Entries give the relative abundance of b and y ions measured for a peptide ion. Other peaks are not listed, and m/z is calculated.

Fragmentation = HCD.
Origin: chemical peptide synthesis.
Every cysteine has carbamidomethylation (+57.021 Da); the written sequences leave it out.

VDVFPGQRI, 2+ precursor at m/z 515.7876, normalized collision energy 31
215.1026 190 b2
285.6715 170 y5++
314.1711 350 b3
359.2057 60 y6++
461.2395 20 b4
473.2831 50 y4
570.3358 999 y5
717.4042 250 y6
816.4727 100 y7
931.4996 70 y8

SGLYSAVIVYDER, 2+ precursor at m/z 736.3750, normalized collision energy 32
175.1190 250 y1
258.1448 589 b3
304.1616 819 y2
419.1885 80 y3
421.2082 90 b4
579.2773 100 b6
582.2518 230 y4
681.3203 350 y5
794.4043 939 y6
893.4727 899 y7
964.5098 759 y8
1051.5419 999 y9
1214.6052 400 y10

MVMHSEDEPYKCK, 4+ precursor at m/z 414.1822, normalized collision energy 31
147.1128 310 y1
218.1228 40 y3++
231.1162 140 b2
299.6545 30 y4++
307.1435 669 y2
348.1809 999 y5++
412.7022 90 y6++
431.5240 679 y10+++
435.2384 559 y3
470.2157 120 y7++
475.2042 350 y11+++
499.2156 20 b4
508.2270 260 y12+++
534.7369 40 y8++
578.2530 539 y9++
598.3018 420 y4
646.7824 689 y10++
695.3545 639 y5
712.3027 110 y11++
824.3971 110 y6
830.3171 50 b7
939.4241 110 y7
1068.4667 30 y8
1155.4987 90 y9

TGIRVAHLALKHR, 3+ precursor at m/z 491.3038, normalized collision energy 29
159.0764 10 b2
175.1190 260 y1
277.1821 50 y4++
312.1779 170 y2
312.7007 140 y5++
368.2166 999 b7++
369.2427 410 y6++
424.7587 519 b8++
428.2616 10 b4
437.7721 70 y7++
440.2728 300 y3
460.2773 599 b9++
516.8193 100 b10++
522.8249 20 y9++
553.3569 480 y4
580.8668 70 b11++
598.3671 170 b6
624.3940 729 y5
649.3962 30 b12++
657.4175 30 y11++
685.9282 40 y12++
735.4260 420 b7
737.4781 190 y6
848.5101 30 b8
919.5472 20 b9
1032.6312 10 b10

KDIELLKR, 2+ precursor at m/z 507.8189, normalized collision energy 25
175.1190 330 y1
244.1292 210 b2
303.2139 80 y2
357.2133 80 b3
386.2580 100 y6++
416.2980 100 y3
443.7715 320 y7++
486.2558 80 b4
529.3820 180 y4
658.4246 250 y5
712.4240 90 b6
771.5087 589 y6
840.5189 110 b7
886.5356 999 y7

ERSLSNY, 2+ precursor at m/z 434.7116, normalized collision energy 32
182.0812 999 y1
286.1510 85 b2
296.1241 42 y2
373.1830 191 b3
486.2671 404 b4
573.2991 361 b5
687.3420 744 b6

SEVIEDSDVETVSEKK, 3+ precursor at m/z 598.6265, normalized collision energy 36
147.1128 90 y1
217.0819 999 b2
275.2078 160 y2
316.1503 230 b3
404.2504 40 y3
429.2344 20 b4
460.2584 10 y8++
491.2824 290 y4
558.2770 40 b5
561.2878 40 y10++
590.3508 130 y5
618.8013 40 y11++
683.3226 70 y12++
691.3985 260 y6
739.8647 50 y13++
789.3989 10 y14++
820.4411 330 y7
875.3629 10 b8
919.5095 150 y8
1034.5364 100 y9
1121.5685 130 y10
1236.5955 180 y11
1365.6379 130 y12